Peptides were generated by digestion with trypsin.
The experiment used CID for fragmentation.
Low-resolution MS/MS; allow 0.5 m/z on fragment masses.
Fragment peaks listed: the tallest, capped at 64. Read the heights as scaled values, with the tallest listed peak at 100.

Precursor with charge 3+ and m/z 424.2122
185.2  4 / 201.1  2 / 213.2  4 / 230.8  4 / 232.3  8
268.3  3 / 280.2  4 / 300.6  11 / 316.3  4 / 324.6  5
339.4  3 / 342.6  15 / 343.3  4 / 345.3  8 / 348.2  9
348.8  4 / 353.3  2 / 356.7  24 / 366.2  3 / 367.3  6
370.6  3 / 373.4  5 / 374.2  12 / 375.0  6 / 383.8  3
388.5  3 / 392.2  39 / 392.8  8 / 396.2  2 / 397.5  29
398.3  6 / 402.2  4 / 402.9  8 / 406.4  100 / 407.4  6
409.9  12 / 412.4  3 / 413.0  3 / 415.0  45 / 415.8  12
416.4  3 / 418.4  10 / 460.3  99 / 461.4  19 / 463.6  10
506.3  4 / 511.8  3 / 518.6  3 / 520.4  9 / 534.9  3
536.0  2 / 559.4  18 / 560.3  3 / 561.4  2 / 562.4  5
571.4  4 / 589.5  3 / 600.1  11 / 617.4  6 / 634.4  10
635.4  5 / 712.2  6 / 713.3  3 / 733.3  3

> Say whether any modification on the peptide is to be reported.
Yes. Modification list: oxidation on M5.

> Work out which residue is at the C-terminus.
Residue: arginine (R).

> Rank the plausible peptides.
AEHNM(ox)LVDLGR, probability 99%

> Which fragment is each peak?
y2 232.3; y3 345.3; y4 460.3; y5 559.4; b2 201.1; b5^2 300.6; b6^2 356.7; b7^2 406.4; b8^2 463.6; b9^2 520.4; prec-H2O^3 418.4; y4+i 461.4; y5+i 560.3

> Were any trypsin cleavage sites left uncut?
Missed cleavages: none.

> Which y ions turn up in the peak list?
y2, y3, y4 and y5.